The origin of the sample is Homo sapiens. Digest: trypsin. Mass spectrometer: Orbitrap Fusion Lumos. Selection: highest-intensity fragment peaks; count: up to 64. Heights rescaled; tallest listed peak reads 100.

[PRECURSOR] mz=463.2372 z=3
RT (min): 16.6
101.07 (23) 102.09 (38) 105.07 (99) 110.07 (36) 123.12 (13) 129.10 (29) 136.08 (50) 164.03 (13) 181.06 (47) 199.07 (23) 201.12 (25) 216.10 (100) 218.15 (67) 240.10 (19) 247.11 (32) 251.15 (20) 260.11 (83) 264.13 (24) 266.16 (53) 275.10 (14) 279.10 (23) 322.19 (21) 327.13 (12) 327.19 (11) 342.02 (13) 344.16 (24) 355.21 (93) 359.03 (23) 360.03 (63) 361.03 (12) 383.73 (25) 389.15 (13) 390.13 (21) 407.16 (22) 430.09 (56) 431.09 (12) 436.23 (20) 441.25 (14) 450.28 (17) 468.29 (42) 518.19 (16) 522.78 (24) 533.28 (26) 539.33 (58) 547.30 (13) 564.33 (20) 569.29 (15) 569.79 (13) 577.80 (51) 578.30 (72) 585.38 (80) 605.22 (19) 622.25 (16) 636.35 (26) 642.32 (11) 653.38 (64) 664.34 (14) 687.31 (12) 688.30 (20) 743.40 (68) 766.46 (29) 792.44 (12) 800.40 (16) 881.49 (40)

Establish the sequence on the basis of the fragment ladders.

The precursor at m/z 463.2372 with charge 3+ has a neutral mass of 1386.690 Da.

y series, C-terminal end first, starting from the mass of water plus a proton (19.018):
y2 218.15: +199.13 = possibly A + K (order not shown)
y3 355.21: +137.06 = H
y4 468.29: +113.08 = L/I
y5 539.33: +71.04 = A
y6 653.38: +114.05 = N
y7 766.46: +113.08 = L/I
y8 881.49: +115.03 = D
Intact peptide (MH+) less the final y ion: 506.21 = residues not identified by this step

b ions read from the N-terminal end; the starting point is a proton (1.007):
b2 216.10: +215.09 = possibly N + T, or Q + S (order not shown)
b3 344.16: +128.06 = Q
b5 622.25: +278.09 = possibly D + Y, or F + M, or M + M(+15.99) (order not shown)

Across the two ladders, b 344.16 to the complement of y 881.49: 163.05 = Y

That gives [215.09 Da]QYDLNALH[199.13 Da]; these steps do not settle the rest. Any L could be I.

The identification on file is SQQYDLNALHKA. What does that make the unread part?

The gap of 215.09 is SQ, calculated 215.091.
The gap of 199.13 is KA, calculated 199.132.
The peptide's calculated mass is 1386.689 Da.

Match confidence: 0.99
Ion assignments: 218.15 is y2 +KA, 355.21 is y3 +H, 468.29 is y4 +L, 539.33 is y5 +A, 653.38 is y6 +N, 327.19 is y6^2, 766.46 is y7 +L, 383.73 is y7^2, 881.49 is y8 +D, 441.25 is y8^2, 522.78 is y9^2 +Y, 216.10 is b2 +SQ, 344.16 is b3 +Q, 622.25 is b5 +YD, 201.12 is y2-NH3, 450.28 is y4-H2O, 636.35 is y6-NH3, 577.80 is y10-H2O^2, 578.30 is y10-NH3^2, 642.32 is y11-NH3^2, 199.07 is b2-NH3, 327.13 is b3-NH3, 605.22 is b5-NH3, 251.15 is int. LH, 266.16 is int. HK, 279.10 is int. YD, 322.19 is int. ALH, 407.16 is int. QYD, 436.23 is int. NALH, 101.07 is imm Q, 110.07 is imm H, 136.08 is imm Y